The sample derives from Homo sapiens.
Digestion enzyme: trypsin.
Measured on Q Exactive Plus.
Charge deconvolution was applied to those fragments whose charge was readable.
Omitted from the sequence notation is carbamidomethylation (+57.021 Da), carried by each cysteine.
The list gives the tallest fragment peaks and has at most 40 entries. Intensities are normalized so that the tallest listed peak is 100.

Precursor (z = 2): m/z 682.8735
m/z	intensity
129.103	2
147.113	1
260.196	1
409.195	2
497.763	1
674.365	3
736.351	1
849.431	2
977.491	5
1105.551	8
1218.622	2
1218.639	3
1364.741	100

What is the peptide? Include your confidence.
RHDAQQLQQLK
Match confidence: 99%

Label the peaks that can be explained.
y1-H2O at 129.103, y1 at 147.113, y2 at 260.196, b3 at 409.195, precursor-NH3^2 at 674.365, b6 at 736.351, b7 at 849.431, b8 at 977.491, b9 at 1105.551, b10 at 1218.639, precursor at 1364.741

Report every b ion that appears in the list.
b3, b6, b7, b8, b9 and b10.

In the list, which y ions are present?
y1 and y2.